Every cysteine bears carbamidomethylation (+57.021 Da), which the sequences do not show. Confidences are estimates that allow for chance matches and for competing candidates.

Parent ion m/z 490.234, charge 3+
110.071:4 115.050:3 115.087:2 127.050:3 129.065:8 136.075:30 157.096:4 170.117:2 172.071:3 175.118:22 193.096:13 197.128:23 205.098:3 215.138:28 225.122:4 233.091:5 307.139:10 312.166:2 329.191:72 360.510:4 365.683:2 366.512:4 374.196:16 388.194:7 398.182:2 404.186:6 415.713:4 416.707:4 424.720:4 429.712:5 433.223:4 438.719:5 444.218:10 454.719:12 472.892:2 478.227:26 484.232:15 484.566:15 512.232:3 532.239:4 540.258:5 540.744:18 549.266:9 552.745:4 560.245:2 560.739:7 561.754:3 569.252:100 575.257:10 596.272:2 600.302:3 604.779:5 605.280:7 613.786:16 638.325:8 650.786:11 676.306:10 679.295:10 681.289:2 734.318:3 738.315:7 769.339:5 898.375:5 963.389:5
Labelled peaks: 175.118 y1+ | 329.191 y3+ | 444.218 y4+ | 575.257 y5+ | 676.306 y6+ | 549.266 y9++ | 366.512 y9+++ | 613.786 y10++ | 312.166 y3-NH3+ | 398.182 y7-H2O++ | 540.258 y9-H2O++ | 604.779 y10-H2O++ | 225.122 b2-H2O+ | 638.325 b5-H2O+ | 388.194 b6-H2O++ | 438.719 b7-H2O++ | 561.754 b9-H2O++ | 215.138 a2+ | 484.232 p-H2O+++ | 110.071 immonium H | 484.566 p-H2O+++ iso1 | 605.280 y10-H2O++ iso1
Possible peptides:
* EIEQRHTMDGPR [99%]
Modified residues: none; Intensity explained: 41%; Bond coverage: 7 of 11; Protein: Heparan sulfate 2-O-sulfotransferase 1 (HS2ST1, Q7LGA3); Measured neutral mass: 1467.680 Da; Order not shown by the fragments: E1-I2, Q4-H6, G10-P11

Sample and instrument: Species of origin: Homo sapiens. Protease: trypsin. Dissociation method: HCD.